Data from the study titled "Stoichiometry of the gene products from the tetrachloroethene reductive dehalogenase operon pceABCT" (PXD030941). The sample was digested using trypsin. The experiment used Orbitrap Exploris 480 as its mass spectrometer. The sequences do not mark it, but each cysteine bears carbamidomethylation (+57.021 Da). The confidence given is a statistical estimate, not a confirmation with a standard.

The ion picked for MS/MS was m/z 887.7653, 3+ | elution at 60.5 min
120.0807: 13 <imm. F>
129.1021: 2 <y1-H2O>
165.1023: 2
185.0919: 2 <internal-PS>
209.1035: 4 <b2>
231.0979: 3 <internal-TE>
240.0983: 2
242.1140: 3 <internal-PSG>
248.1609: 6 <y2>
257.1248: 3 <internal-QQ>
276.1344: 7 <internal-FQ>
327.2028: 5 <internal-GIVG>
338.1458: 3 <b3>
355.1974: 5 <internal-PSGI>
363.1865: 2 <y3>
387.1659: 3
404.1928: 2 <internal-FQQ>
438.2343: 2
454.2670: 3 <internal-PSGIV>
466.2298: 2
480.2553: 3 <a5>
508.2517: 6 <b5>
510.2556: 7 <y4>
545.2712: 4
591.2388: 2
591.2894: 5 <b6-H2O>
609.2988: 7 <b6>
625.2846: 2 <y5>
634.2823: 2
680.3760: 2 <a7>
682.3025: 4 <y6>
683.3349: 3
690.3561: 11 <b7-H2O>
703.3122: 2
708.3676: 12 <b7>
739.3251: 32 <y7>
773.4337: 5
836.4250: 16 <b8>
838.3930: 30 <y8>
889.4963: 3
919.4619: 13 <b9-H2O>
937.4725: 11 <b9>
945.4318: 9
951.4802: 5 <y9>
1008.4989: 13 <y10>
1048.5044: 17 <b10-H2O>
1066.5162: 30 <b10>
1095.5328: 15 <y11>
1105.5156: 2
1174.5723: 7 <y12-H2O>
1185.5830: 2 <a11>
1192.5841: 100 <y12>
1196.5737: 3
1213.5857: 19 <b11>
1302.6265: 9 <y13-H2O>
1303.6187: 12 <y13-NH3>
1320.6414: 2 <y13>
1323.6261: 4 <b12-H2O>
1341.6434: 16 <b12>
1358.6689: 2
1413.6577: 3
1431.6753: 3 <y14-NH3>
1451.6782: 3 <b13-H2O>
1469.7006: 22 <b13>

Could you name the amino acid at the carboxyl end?
K (lysine).

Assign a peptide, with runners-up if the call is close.
AHEGLTVQTEFQQPSGIVGGDFDTK (confidence 0.99)

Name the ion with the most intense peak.
The peak at m/z 1192.5841 is y12: the last 12 residues (PSGIVGGDFDTK), charge 1+.